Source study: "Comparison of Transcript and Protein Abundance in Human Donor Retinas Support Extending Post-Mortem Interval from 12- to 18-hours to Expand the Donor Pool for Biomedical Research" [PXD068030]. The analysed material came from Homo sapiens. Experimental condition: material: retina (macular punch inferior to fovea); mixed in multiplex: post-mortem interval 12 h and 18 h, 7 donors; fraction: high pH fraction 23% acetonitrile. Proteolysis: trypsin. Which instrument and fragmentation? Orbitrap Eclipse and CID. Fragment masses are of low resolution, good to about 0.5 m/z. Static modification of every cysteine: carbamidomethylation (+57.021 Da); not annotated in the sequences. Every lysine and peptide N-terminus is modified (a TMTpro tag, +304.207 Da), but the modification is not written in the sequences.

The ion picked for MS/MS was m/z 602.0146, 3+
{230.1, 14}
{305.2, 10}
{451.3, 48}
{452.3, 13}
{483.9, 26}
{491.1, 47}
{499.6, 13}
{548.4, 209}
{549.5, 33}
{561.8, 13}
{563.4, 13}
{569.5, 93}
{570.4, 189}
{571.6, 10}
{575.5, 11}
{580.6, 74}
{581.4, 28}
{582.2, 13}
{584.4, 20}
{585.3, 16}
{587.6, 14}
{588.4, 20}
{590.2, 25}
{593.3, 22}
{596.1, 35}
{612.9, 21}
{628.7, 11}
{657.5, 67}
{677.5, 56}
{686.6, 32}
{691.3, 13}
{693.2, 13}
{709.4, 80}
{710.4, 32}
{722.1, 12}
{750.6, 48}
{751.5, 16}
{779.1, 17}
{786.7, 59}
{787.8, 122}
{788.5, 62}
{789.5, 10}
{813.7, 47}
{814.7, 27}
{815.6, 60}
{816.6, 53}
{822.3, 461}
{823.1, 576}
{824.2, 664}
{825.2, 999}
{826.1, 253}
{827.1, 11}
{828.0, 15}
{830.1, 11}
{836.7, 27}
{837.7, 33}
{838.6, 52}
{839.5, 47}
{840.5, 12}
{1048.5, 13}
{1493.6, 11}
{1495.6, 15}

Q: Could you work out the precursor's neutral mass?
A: Applying (m/z − 1.00728) × 3 yields 1803.022 Da.

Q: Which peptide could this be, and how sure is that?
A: GEGKDEEK
Match confidence: 99%

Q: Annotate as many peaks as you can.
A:
- y1, 451.3
- y1 M+1, 452.3
- b5++ or b3, 548.4
- y2, 580.6
- y2 M+1, 581.4
- parent-H2O+++, 596.1
- b6++, 612.9
- y6++, 657.5
- b7++, 677.5
- y3, 709.4
- y3 M+1, 710.4
- y4, 824.2